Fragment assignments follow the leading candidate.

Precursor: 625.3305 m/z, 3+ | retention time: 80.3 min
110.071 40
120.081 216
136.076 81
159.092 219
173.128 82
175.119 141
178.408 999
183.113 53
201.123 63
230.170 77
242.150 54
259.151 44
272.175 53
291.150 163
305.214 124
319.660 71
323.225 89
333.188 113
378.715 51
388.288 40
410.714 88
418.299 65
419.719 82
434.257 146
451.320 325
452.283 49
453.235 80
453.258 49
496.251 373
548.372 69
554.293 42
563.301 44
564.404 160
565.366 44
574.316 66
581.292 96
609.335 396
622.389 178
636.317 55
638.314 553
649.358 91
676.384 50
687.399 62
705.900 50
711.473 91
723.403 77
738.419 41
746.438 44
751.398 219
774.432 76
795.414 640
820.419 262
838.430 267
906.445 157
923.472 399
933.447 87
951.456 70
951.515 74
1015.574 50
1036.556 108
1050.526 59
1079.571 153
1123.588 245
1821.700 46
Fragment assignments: 175.12 is y1 +R, 333.19 is y3 +SA, 496.25 is y4 +Y, 609.34 is y5 +L, 795.41 is y6 +W, 923.47 is y7 +Q, 1036.56 is y8 +L, 1123.59 is y9 +S, 434.26 is b1 +(+304.21)-E, 581.29 is b2 +M(+15.99), 638.31 is b3 +G, 751.40 is b4 +L, 838.43 is b5 +S, 951.52 is b6 +L, 1079.57 is b7 +Q, 906.45 is y7-NH3, 453.24 is y7-H2O++, 574.32 is b3-CH4SO, 687.40 is b4-CH4SO, 774.43 is b5-CH4SO, 820.42 is b5-H2O, 1015.57 is b7-CH4SO, 723.40 is a4, 173.13 is int(LS-CO), 183.11 is int(LS-H2O), 201.12 is int(LS), 242.15 is int(LQ), 136.08 is imm(Y), 159.09 is imm(W), 305.21 is tag ion
Proposed sequence: (+304.21)-EM(+15.99)GLSLQWLYSAR
Conf.: 99%
Modifications: a TMTpro tag on the N-terminus and oxidation on M2
Share of listed intensity explained: 59%
Source protein: Transferrin receptor protein 1 (TFRC, P02786)
Protein positions: 634-646
Organism: Homo sapiens
Residues the ladder does not order: S11-A12

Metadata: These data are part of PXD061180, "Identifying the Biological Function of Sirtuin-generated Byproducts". The sample analysed here came from Homo sapiens. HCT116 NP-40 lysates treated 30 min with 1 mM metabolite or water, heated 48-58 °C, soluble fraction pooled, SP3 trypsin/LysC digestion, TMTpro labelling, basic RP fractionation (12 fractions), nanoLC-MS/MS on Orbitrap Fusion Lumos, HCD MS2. Digestion: trypsin. The instrument was Orbitrap Fusion Lumos, and the fragmentation method was HCD.